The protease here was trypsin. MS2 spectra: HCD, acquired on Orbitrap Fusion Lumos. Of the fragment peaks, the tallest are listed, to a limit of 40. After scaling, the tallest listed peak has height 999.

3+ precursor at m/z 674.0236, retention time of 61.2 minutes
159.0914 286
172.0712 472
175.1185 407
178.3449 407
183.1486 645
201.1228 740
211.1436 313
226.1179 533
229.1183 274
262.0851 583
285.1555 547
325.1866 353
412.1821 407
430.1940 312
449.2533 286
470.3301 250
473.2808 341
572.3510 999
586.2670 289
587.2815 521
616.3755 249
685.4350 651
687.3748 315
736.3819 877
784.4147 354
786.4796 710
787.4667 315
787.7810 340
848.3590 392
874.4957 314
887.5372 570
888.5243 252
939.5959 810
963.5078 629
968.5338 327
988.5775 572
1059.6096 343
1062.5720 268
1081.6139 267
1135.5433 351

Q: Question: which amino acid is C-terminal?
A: Arginine, i.e. R.

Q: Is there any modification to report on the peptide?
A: Modified: yes (carbamidomethylation on C2).

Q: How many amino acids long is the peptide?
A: 18 amino acid residues.

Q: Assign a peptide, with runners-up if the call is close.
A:
1) TC[Carbamidomethyl]PQVFDIATTTIVNALR, very strong

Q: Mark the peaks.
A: 175.1185 (y1), 262.0851 (b2), 285.1555 (int(VNA)), 325.1866 (int(PQV)), 473.2808 (y4), 572.3510 (y5), 586.2670 (b5), 587.2815 (int(PQVFD)), 685.4350 (y6), 786.4796 (y7), 848.3590 (b7), 887.5372 (y8), 988.5775 (y9), 1059.6096 (y10)

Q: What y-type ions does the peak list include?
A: y1, y4, y5, y6, y7, y8, y9 and y10.

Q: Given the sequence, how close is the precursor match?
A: The computed m/z is 674.0226; the error is therefore +1.5 ppm.

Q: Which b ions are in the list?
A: b2, b5 and b7.